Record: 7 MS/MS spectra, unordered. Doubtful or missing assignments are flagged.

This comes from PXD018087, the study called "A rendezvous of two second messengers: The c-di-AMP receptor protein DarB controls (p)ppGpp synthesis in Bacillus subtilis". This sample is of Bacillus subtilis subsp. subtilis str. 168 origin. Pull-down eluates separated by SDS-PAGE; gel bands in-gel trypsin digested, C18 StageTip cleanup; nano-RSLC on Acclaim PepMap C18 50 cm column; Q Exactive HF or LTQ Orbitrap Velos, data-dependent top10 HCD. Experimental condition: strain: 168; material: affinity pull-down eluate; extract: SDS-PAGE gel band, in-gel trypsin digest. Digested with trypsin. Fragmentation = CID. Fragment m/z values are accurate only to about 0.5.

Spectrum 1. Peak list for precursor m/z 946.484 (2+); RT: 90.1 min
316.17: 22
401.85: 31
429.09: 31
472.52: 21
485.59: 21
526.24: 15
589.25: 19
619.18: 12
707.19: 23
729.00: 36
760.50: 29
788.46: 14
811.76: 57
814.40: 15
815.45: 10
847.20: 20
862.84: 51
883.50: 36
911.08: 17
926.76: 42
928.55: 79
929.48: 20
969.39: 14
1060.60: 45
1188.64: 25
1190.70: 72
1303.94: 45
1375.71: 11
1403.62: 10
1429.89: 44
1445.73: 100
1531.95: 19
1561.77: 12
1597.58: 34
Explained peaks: 1060.60 y(10) | 1188.64 y(11) +Q | 1445.73 y(14) +AAD | 1531.95 b(15) | 316.17 b(3)-H2O | 429.09 b(4)-H2O | 814.40 b(8)-H2O | 969.39 b(10)-NH3 | 589.25 y(5) or b(6) | 1303.94 y(12) or b(13)
Suggested sequence: M[+15.9949]VSLAADQPGFLGVESVR
Confidence: probable

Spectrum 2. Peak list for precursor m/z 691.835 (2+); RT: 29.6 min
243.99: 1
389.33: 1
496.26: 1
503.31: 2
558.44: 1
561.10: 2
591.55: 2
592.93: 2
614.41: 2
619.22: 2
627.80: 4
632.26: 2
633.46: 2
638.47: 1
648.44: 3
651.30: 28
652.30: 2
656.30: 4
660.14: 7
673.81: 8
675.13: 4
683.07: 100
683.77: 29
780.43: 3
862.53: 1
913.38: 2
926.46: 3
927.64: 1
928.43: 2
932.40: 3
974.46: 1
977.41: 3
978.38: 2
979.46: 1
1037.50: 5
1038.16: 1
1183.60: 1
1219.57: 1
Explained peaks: 503.31 y(4) | 926.46 y(7) +FM[+15.9949]E | 627.80 y(10)^2+ +AEQ | 1037.50 y(8)-NH3 | 977.41 b(8)-H2O | 683.07 p-H2O^2+ | 683.77 p-NH3^2+ | 927.64 y(7) iso1
Suggested sequence: QAEQFM[+15.9949]EDLKK
Confidence: confident

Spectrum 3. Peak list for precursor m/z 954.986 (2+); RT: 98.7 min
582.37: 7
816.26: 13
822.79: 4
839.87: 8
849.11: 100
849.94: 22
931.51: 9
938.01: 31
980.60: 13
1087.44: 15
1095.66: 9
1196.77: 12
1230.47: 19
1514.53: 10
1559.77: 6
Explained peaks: 816.26 y(6) | 1087.44 y(9) +SAI | 849.11 y(16)^2+ | 980.60 b(11) | 1514.53 b(15) | 839.87 y(16)-H2O^2+
Suggested sequence: IVPIGEAAASAIEEYM[+15.9949]TK
Confidence: probable

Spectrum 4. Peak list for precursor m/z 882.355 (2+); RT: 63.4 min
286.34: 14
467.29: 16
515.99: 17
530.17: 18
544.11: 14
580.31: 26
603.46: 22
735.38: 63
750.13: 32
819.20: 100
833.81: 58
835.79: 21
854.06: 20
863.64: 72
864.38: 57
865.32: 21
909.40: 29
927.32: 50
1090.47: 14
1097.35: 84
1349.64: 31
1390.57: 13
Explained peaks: 580.31 y(4) | 927.32 y(7) +M[+15.9949]LS | 1090.47 y(8) +Y | 1390.57 y(10) +NW | 1097.35 b(9) | 286.34 y(2)-H2O | 909.40 y(7)-H2O | 819.20 b(7)-H2O
Suggested sequence: SGNDNWYM[+15.9949]LSM[+15.9949]EER
Confidence: probable

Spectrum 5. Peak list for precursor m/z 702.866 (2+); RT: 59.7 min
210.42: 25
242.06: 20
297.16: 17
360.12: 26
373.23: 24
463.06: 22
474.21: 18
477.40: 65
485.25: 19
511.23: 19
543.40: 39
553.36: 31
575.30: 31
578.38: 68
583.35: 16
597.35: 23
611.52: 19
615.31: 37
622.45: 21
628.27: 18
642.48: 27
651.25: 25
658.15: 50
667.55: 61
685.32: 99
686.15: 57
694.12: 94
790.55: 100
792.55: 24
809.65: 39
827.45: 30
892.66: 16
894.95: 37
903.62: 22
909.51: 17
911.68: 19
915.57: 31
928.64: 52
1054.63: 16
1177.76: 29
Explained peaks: 477.40 y(5) | 578.38 y(6) +T | 790.55 y(8) +VL | 903.62 y(9) +I | 615.31 b(6) | 827.45 b(8) +VL | 928.64 b(9) +T | 597.35 b(6)-H2O | 1054.63 b(11)-H2O | 373.23 a(4) | 474.21 a(5) | 694.12 p-H2O^2+
Suggested sequence: LDDGTIVLTGSEGK
Confidence: probable

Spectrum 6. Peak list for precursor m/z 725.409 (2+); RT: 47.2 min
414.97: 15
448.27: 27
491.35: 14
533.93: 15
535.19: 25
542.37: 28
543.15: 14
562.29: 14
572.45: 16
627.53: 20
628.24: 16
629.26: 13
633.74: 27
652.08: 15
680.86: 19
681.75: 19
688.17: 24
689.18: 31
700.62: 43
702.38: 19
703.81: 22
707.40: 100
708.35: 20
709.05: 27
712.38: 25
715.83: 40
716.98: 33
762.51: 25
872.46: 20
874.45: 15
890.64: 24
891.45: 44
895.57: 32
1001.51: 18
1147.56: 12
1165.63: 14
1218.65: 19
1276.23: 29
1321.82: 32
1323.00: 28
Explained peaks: 562.29 y(5) | 762.51 y(7) +SI | 890.64 y(8) +Q | 1165.63 y(10) +QF | 1321.82 y(12) +GV | 872.46 y(8)-H2O | 542.37 b(5)-H2O | 1323.00 y(12) iso1
Suggested sequence: KGVQFQSIQLSSK
Confidence: likely

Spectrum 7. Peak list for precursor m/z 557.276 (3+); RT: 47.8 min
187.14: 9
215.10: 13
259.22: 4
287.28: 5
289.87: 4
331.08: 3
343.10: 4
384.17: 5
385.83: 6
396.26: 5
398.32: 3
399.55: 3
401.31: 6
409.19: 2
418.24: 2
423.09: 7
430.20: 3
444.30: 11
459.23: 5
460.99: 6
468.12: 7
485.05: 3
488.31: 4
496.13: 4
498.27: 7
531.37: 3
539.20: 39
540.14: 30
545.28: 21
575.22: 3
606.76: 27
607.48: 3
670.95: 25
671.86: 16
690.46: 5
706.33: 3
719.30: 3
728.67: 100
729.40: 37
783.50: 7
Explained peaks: 459.23 y(4) | 401.31 y(7)^2+ +KVD | 670.95 y(12)^2+ | 728.67 y(13)^2+ +D | 215.10 b(2) +DV | 187.14 a(2) | 606.76 y(10)^2+ or b(11)^2+
Suggested sequence: DVDGAYM[+15.9949]TKVDLQAK
Confidence: possible